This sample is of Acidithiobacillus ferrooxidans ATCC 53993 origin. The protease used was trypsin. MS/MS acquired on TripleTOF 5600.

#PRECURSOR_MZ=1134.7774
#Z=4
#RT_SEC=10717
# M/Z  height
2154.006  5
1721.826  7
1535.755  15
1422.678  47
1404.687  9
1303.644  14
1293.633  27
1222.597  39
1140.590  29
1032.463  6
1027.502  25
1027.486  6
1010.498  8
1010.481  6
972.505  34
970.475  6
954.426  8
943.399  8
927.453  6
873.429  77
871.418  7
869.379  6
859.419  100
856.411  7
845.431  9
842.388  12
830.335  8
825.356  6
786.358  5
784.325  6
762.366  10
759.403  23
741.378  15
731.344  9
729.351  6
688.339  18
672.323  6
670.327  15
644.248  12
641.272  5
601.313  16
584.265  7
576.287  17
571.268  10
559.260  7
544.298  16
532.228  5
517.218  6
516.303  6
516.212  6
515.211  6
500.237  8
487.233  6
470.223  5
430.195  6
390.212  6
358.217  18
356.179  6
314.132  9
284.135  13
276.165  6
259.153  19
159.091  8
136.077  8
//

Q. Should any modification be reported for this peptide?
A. Yes. Mods: an iTRAQ 4-plex tag on the N-terminus.

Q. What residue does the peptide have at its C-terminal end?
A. The residue is arginine (R).

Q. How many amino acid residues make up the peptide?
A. 39 residues.

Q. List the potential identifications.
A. (itraq4)-NVWGSANPGLYGTTYTNSGSPDTSNEWIEASYLPWWNTR
P(correct): 0.99

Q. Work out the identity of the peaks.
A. [(136.077, "immonium Y"), (159.091, "immonium W"), (259.153, "b1"), (276.165, "y2"), (314.132, "int(PDT)"), (358.217, "b2"), (390.212, "y3"), (515.211, "int(PDTSN)"), (516.303, "a3"), (544.298, "b3"), (559.260, "y4-NH3"), (576.287, "y4"), (601.313, "b4"), (644.248, "int(PDTSNE)"), (741.378, "b6-H2O"), (762.366, "y5"), (842.388, "y6-NH3"), (845.431, "a7"), (856.411, "b7-NH3"), (859.419, "y6"), (873.429, "b7"), (970.475, "b8"), (972.505, "y7"), (1010.481, "b9-NH3"), (1027.502, "b9"), (1140.590, "b10"), (1222.597, "y9"), (1293.633, "y10"), (1303.644, "b11"), (1422.678, "y11"), (1535.755, "y12"), (1721.826, "y13"), (2154.006, "b20-H2O")]

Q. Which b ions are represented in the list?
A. b1, b2, b3, b4, b7, b8, b9, b10 and b11.

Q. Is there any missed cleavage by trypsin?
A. None present.